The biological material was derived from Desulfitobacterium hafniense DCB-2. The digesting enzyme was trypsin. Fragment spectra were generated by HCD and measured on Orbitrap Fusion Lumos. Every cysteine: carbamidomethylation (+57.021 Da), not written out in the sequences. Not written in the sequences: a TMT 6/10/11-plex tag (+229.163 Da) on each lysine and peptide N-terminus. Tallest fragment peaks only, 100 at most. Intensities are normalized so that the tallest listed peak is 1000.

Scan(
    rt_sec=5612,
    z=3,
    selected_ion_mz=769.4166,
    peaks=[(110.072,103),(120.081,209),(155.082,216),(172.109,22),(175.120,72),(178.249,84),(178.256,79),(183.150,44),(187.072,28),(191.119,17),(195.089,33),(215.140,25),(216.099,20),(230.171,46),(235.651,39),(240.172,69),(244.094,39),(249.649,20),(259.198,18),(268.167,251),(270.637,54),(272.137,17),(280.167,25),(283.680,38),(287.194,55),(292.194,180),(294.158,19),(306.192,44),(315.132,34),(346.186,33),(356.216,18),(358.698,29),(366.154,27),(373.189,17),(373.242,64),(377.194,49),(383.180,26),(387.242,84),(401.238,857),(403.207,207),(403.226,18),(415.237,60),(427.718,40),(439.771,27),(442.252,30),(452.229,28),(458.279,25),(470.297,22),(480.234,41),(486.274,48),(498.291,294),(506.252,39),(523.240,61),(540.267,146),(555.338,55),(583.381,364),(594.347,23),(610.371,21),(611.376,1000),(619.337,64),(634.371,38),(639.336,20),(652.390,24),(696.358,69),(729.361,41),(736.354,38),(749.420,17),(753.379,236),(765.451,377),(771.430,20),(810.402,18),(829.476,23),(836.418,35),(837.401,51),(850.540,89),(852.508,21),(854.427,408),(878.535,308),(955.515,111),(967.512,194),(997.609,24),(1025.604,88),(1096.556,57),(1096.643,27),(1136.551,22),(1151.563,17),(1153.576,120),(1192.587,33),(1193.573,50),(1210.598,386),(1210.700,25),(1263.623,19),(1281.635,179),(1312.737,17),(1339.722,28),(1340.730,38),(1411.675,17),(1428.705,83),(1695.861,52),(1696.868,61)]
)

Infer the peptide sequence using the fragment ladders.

The precursor, m/z 769.4166 with charge state 3+, has neutral mass 2305.228 Da.

The y ladder begins at 19.018 (water plus a proton) and is read from the C-terminus:
y1 175.120: +156.102 = R
y3 346.186: +171.066 = a gap, perhaps G + N
y4 403.207: +57.021 = G
y5 540.267: +137.060 = H
y6 639.336: +99.069 = V
y7 696.358: +57.022 = G
y8 753.379: +57.021 = G
y9 854.427: +101.048 = T
y10 967.512: +113.085 = L/I
y11 1096.556: +129.044 = E
y12 1153.576: +57.020 = G
y13 1210.598: +57.022 = G
y14 1281.635: +71.037 = A
y15 1428.705: +147.070 = F
y? 1695.861: +267.156 = an unassigned stretch
MH+ minus the last y ion: 610.37 = an unassigned stretch

b ions, from the N-terminus, starting at a proton (1.007):
b1 287.194: +286.187 = G with the terminal +229.16
b2 401.238: +114.044 = N
b3 498.291: +97.053 = P
b4 611.376: +113.085 = L/I
b6 765.451: +154.075 = a gap, perhaps G + P
b7 878.535: +113.084 = L/I
b8 1025.604: +147.069 = F
b9 1096.643: +71.039 = A
b? 1339.722: +243.079 = a gap, perhaps D + Q, or E + N

So far the sequence reads GNPL{154.075}LFAGGELTGGVHG{171.066}R, with masses in place of the unread parts. Any L could be I.

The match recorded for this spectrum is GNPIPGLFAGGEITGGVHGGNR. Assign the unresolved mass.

- PG: calculated 154.074, observed 154.075
- GN: calculated 171.064, observed 171.066
Peptide mass: 2305.213 Da (calculated).

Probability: 0.99
Peak assignments: 110.072 = immonium H, 120.081 = immonium F, 155.082 = int(PG), 175.120 = y1, 187.072 = int(GE), 195.089 = int(HG), 215.140 = int(IT), 216.099 = int(TGG), 230.171 = cleaved tag, 244.094 = int(GGE), 259.198 = a1, 268.167 = int(IPG), 270.637 = y5(2+), 272.137 = y2-NH3, 287.194 = b1, 294.158 = int(GVH), 315.132 = int(AGGE), 346.186 = y3, 366.154 = int(HGGN), 373.242 = a2, 377.194 = y8(2+), 401.238 = b2, 403.207 = y4, 415.237 = int(PGLF), 427.718 = y9(2+), 470.297 = a3, 486.274 = int(PGLFA), 498.291 = b3, 523.240 = y5-NH3, 540.267 = y5, 583.381 = a4, 594.347 = b4-NH3, 611.376 = b4, 639.336 = y6, 696.358 = y7, 736.354 = y8-NH3, 753.379 = y8, 765.451 = b6, 836.418 = y9-H2O, 837.401 = y9-NH3, 850.540 = a7, 854.427 = y9, 878.535 = b7, 967.512 = y10, 997.609 = a8, 1025.604 = b8, 1096.556 = y11, 1096.643 = b9, 1136.551 = y12-NH3, 1153.576 = y12, 1192.587 = y13-H2O, 1193.573 = y13-NH3, 1210.598 = y13, 1263.623 = y14-H2O, 1281.635 = y14, 1339.722 = b12, 1340.730 = b12 isotope, 1411.675 = y15-NH3, 1428.705 = y15, 1695.861 = y18, 1696.868 = y18 isotope